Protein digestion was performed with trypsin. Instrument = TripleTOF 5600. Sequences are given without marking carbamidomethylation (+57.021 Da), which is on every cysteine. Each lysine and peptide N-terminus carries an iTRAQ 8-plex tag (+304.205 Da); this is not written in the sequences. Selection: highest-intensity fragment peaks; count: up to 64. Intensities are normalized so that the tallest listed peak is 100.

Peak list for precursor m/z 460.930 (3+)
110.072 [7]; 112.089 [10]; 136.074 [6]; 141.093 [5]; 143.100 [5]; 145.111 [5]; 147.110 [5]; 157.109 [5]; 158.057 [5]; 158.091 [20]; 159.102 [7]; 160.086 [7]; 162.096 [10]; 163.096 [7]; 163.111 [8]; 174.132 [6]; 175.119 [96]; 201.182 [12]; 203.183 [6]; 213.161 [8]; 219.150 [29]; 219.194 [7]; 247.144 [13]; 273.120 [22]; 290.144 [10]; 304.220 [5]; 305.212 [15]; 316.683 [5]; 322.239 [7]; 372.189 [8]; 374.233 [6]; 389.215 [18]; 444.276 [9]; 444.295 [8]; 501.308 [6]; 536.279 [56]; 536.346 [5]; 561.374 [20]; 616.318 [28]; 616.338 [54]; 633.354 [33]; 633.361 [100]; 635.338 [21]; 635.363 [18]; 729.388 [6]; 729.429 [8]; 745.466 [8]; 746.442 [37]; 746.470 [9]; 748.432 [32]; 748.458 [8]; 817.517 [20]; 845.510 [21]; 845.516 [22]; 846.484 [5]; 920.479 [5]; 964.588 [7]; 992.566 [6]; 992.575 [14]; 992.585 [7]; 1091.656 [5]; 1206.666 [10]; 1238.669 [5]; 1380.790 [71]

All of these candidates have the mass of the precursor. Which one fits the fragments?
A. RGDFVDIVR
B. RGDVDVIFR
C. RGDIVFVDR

C: RGDIVFVDR.

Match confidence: very strong
Assignments: 157.11 = y1-H2O, 158.09 = y1-NH3, 175.12 = y1, 213.16 = internal-IV, 219.15 = internal-VF-CO, 247.14 = internal-VF, 273.12 = y2-NH3, 290.14 = y2, 305.21 = tag ion, 372.19 = y3-NH3, 389.22 = y3, 501.31 = b2-NH3, 536.28 = y4, 616.34 = b3-NH3, 633.36 = b3, 635.36 = y5, 729.43 = b4-NH3, 746.44 = b4, 748.43 = y6, 817.52 = a5, 845.52 = b5, 920.48 = y8, 964.59 = a6, 992.59 = b6, 1091.66 = b7, 1206.67 = b8, 1380.79 = precursor